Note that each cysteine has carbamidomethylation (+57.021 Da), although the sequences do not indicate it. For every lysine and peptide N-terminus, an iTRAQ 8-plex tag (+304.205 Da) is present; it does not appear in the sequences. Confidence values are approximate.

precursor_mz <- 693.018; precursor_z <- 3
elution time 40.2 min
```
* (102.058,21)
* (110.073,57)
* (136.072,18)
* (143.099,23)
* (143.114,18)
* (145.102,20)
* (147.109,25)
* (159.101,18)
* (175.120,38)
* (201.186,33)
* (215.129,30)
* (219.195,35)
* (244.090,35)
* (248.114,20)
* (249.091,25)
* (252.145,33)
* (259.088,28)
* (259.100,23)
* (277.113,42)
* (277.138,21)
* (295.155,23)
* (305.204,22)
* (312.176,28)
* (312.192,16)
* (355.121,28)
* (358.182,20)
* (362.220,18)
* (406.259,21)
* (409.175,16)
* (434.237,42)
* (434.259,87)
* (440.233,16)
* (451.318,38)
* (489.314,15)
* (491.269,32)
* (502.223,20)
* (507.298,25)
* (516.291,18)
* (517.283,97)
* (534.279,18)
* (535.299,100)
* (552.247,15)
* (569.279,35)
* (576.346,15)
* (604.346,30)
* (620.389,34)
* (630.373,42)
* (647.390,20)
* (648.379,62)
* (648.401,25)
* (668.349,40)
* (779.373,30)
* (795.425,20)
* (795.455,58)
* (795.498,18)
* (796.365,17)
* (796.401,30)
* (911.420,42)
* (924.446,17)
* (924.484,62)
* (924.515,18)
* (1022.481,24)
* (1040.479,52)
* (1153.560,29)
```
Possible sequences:
#1 ETIFELEDQVEQHR [0.99]
Chemical formula: C83[13C]7H141N24[15N]O31 | Calculated mass: 2076.0431 Da | Explained intensity: 53% | Source protein: Sperm antigen with calponin homology and coiled-coil domains 1 (Specc1, A0A0G2K5D7) | Protein positions: 663-676 | Precursor neutral mass: 2076.032 Da | Stretches of unproven order: none
Ions assigned: {"175.120": "y1", "312.176": "y2", "440.233": "y3", "569.279": "y4", "668.349": "y5", "796.401": "y6", "911.420": "y7", "1040.479": "y8", "1153.560": "y9", "434.259": "b1", "535.299": "b2", "648.379": "b3", "795.455": "b4", "924.484": "b5", "295.155": "y2-NH3", "552.247": "y4-NH3", "779.373": "y6-NH3", "1022.481": "y8-H2O", "517.283": "b2-H2O", "630.373": "b3-H2O", "406.259": "a1", "620.389": "a3", "244.090": "DQ internal", "110.073": "H immonium"}

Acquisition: Derived from Rattus norvegicus. The study looks for brain proteins altered in sepsis-associated encephalopathy in a rat model. Rats got cecal ligation and puncture (CLP) or sham surgery, whole brains were taken 24 h later, and pooled brain lysates from both groups were compared by isobaric-labelled quantitative proteomics. Conditions of this sample: strain: Sprague-Dawley; material: whole brain tissue; time: 24 h after surgery; mixed groups: cecal ligation and puncture sepsis and sham surgery. Protein digestion was performed with trypsin. Instrument | TripleTOF 5600.